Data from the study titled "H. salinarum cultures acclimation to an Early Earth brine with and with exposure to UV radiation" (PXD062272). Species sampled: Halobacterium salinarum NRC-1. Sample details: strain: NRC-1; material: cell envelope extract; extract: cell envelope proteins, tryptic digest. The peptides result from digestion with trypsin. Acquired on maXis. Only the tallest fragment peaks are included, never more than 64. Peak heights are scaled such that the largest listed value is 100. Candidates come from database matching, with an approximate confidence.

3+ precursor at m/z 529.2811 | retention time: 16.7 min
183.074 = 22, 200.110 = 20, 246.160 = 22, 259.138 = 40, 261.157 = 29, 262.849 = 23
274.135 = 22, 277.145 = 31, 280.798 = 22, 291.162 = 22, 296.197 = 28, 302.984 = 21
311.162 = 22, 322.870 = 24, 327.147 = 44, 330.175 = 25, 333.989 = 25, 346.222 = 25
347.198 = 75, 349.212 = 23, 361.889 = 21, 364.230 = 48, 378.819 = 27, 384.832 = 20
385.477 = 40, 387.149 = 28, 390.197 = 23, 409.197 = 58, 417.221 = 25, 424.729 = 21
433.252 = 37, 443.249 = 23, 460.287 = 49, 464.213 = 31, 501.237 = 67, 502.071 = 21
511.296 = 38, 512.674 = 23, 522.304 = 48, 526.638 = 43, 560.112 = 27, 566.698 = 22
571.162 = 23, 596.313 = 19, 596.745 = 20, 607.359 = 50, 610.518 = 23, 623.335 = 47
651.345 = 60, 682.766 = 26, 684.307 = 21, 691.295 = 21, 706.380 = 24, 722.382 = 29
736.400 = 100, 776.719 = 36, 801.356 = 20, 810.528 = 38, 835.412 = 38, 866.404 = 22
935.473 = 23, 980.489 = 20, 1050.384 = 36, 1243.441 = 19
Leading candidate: HLLSAEAQEFLATR
Probability: 99%
Mods: none
Precursor error: -2.9 ppm
Bonds covered: 8 of 13
Organism: Halobacterium salinarum
Identified fragments:
y2-17 259.14
y3-17 330.18
b3-18 346.22
y3 347.20
b3 364.23
b4-18 433.25
y4 460.29
b5 522.30
y5 607.36
b6 651.35
b7 722.38
y6 736.40